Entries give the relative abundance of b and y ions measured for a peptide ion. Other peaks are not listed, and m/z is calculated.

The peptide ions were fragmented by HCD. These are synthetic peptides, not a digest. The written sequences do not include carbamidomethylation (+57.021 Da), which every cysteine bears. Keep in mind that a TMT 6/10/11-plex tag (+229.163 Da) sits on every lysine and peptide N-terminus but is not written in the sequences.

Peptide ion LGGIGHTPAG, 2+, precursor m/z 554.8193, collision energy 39
(147.076, 0.05) <y2>
(244.129, 1.00) <y3>
(343.254, 0.10) <b1>
(345.177, 0.10) <y4>
(382.734, 0.36) <b6++>
(400.276, 0.05) <b2>
(433.258, 0.33) <b7++>
(457.297, 0.22) <b3>
(481.785, 0.05) <b8++>
(517.303, 0.02) <b9++>
(570.381, 0.29) <b4>
(627.403, 1.00) <b5>
(764.462, 0.28) <b6>
(865.509, 0.10) <b7>

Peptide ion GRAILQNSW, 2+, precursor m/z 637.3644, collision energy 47
(205.097, 1.00) <y1>
(287.192, 0.27) <b1>
(292.129, 0.45) <y2>
(314.211, 0.41) <b4++>
(370.753, 0.32) <b5++>
(434.782, 0.64) <b6++>
(443.293, 0.77) <b2>
(491.803, 0.27) <b7++>
(514.330, 0.50) <b3>
(627.414, 0.55) <b4>
(740.498, 0.64) <b5>
(868.557, 0.27) <b6>
(982.600, 0.14) <b7>

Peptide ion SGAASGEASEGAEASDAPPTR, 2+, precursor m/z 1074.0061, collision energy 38
(175.119, 0.08) <y1>
(317.202, 0.09) <b1>
(373.219, 0.03) <y3>
(374.224, 0.08) <b2>
(445.261, 0.17) <b3>
(470.272, 0.25) <y4>
(516.298, 0.14) <b4>
(541.309, 1.00) <y5>
(603.330, 0.09) <b5>
(656.336, 0.01) <y6>
(660.351, 0.05) <b6>
(743.368, 0.03) <y7>
(789.394, 0.13) <b7>
(814.405, 0.07) <y8>
(860.431, 0.07) <b8>
(943.448, 0.01) <y9>
(947.463, 0.04) <b9>
(1014.485, 0.01) <y10>
(1071.506, 0.07) <y11>
(1076.506, 0.06) <b10>
(1133.527, 0.02) <b11>
(1200.549, 0.01) <y12>
(1204.564, 0.02) <b12>
(1287.581, 0.03) <y13>
(1333.607, 0.03) <b13>
(1358.618, 0.04) <y14>
(1544.682, 0.01) <y16>
(1606.703, 0.08) <b16>
(1631.714, 0.02) <y17>
(1702.751, 0.01) <y18>

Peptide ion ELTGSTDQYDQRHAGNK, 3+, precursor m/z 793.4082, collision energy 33
(359.213, 0.07) <b1>
(376.276, 0.03) <y1>
(472.297, 0.07) <b2>
(520.302, 1.00) <y7++>
(547.340, 0.04) <y3>
(577.815, 0.03) <y8++>
(618.377, 0.05) <y4>
(630.366, 0.02) <b4>
(723.376, 0.39) <y10++>
(755.436, 0.09) <y5>
(812.394, 0.07) <b12++>
(880.924, 0.03) <b13++>
(903.440, 0.10) <y14++>
(933.473, 0.23) <b7>
(953.964, 0.13) <y15++>
(1010.506, 0.08) <y16++>
(1339.621, 0.16) <b10>

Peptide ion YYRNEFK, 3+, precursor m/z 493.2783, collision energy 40
(356.703, 0.18) <b3++>
(376.276, 1.00) <y1>
(393.234, 0.44) <b1>
(413.724, 0.05) <b4++>
(461.769, 0.04) <y5++>
(478.245, 0.20) <b5++>
(523.344, 0.51) <y2>
(543.301, 0.10) <y6++>
(551.780, 0.02) <b6++>
(556.297, 0.30) <b2>
(712.398, 0.05) <b3>
(766.430, 0.21) <y4>
(1102.552, 0.02) <b6>

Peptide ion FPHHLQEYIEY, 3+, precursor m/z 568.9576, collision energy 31
(182.081, 0.34) <y1>
(311.124, 0.02) <y2>
(374.708, 0.15) <b4++>
(377.239, 0.06) <b1>
(431.250, 0.14) <b5++>
(495.280, 0.29) <b6++>
(559.801, 1.00) <b7++>
(611.350, 0.22) <b3>
(641.333, 0.75) <b8++>
(697.875, 0.14) <b9++>
(748.409, 0.14) <b4>
(762.396, 0.13) <b10++>
(861.493, 0.12) <b5>
(1118.594, 0.01) <b7>

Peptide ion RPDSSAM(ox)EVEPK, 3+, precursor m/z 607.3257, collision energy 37
(237.168, 0.16) <y2++>
(299.679, 0.30) <b3++>
(343.195, 0.02) <b4++>
(376.276, 0.20) <y1>
(386.271, 0.04) <b1>
(386.711, 0.03) <b5++>
(422.230, 0.10) <b6++>
(473.328, 1.00) <y2>
(495.747, 0.11) <b7++>
(560.269, 0.31) <b8++>
(598.351, 0.06) <b3>
(602.371, 0.22) <y3>
(609.803, 0.12) <b9++>
(674.324, 0.13) <b10++>
(701.440, 0.11) <y4>
(772.415, 0.02) <b5>
(830.482, 0.06) <y5>
(843.452, 0.05) <b6>
(990.488, 0.01) <b7>
(1119.530, 0.04) <b8>
(1222.619, 0.01) <y9>
(1347.641, 0.02) <b10>

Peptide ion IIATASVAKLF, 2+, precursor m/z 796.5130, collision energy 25
(343.254, 0.44) <b1>
(456.338, 0.28) <b2>
(527.375, 0.20) <b3>
(628.423, 0.11) <b4>
(636.428, 0.08) <y3>
(657.431, 0.56) <b9++>
(699.460, 0.14) <b5>
(707.465, 0.16) <y4>
(713.974, 1.00) <b10++>
(786.492, 0.07) <b6>
(893.566, 0.12) <y6>
(964.603, 0.08) <y7>
(1065.651, 0.09) <y8>
(1136.688, 0.13) <y9>
(1249.772, 0.15) <y10>

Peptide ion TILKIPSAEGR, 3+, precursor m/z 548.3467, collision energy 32
(175.119, 0.16) <y1>
(232.140, 0.71) <y2>
(308.656, 0.02) <y6++>
(331.218, 0.08) <b1>
(432.220, 0.02) <y4>
(444.302, 0.05) <b2>
(457.826, 0.30) <b4++>
(514.368, 0.67) <b5++>
(519.252, 0.02) <y5>
(543.827, 0.06) <y8++>
(557.386, 0.04) <b3>
(600.369, 0.09) <y9++>
(606.410, 0.11) <b7++>
(616.305, 0.37) <y6>
(641.929, 0.16) <b8++>
(656.911, 0.12) <y10++>
(706.450, 1.00) <b9++>
(729.389, 0.06) <y7>
(734.961, 0.20) <b10++>
(1027.728, 0.02) <b5>